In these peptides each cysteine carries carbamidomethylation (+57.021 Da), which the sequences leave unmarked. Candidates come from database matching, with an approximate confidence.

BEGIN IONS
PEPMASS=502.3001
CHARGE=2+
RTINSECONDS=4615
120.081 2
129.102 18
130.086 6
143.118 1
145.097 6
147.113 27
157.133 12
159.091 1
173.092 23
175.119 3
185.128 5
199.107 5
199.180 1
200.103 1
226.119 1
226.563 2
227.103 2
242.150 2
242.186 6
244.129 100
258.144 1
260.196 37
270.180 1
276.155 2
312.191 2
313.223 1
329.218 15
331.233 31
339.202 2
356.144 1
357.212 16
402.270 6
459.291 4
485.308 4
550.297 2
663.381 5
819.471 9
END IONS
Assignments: 120.081 is immonium F, 157.133 is a2, 175.119 is y1, 185.128 is b2, 242.150 is b3, 550.297 is y4, 663.381 is y5, 819.471 is y7
First choice: AIGVILFDR, probability 0.90
PTMs: none
Theoretical neutral mass: 1002.5862 Da
Mass error: -0.6 ppm
Explained intensity: 11%
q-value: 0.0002
Protein: M18 family aminopeptidase (Ferpe_0782, H9UBK6)
Species: Fervidobacterium pennivorans
Neutral mass: 1002.586 Da

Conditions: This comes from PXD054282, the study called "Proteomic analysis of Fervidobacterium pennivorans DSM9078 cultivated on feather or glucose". The biological material was derived from Fervidobacterium pennivorans DSM 9078. Conditions of this sample: strain: DSM 9078; genome: CP003260. The peptides result from digestion with trypsin. The spectra were recorded on Orbitrap Exploris 480.